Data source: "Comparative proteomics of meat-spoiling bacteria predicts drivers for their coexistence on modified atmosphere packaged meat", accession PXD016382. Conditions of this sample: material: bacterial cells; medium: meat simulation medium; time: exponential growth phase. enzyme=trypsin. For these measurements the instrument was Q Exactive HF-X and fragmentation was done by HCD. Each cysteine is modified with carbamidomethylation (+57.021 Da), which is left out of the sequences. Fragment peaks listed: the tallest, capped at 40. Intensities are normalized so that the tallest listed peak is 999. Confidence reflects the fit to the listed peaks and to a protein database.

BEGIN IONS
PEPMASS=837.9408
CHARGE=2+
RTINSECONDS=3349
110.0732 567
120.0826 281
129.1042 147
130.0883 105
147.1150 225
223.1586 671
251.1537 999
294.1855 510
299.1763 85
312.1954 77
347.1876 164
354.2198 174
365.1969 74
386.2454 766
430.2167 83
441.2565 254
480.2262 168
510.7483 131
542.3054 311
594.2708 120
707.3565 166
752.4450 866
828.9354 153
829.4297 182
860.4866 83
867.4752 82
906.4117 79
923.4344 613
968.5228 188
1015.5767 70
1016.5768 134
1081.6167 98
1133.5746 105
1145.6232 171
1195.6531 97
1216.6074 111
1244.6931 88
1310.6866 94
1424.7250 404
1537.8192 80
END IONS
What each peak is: y1 +K 147.1150; y2 +F 294.1855; y3 +F 441.2565; y4 +T 542.3054; y6 +PI 752.4450; y7 +D 867.4752; y8 +T 968.5228; y9 +I 1081.6167; y10 +N 1195.6531; y11 +D 1310.6866; y12 +N 1424.7250; y13 +L 1537.8192; b2 +HL 251.1537; b3 +N 365.1969; b4 +D 480.2262; b5 +N 594.2708; b6 +I 707.3565; b8 +TD 923.4344; b9²⁺ +P 510.7483; b10 +I 1133.5746; y1-H2O 129.1042; y1-NH3 130.0883; b3-H2O 347.1876; b8-NH3 906.4117; b11-H2O 1216.6074; a2 223.1586; precursor-H2O²⁺ 828.9354; precursor-NH3²⁺ 829.4297; PIT internal 312.1954; Imm-H 110.0732; Imm-F 120.0826
Putative IDs:
1. HLNDNITDPITFFK (prob. 99%)
Explained intensity: 83%
Backbone bonds with an ion: 13 of 13
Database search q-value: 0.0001
Order not shown by the fragments: none
Likely also present: AGLGMVEGVVNM(+15.99)IPAAK (2+), giving b4 299.1763; y4 386.2454; b5 430.2167; y10 1015.5767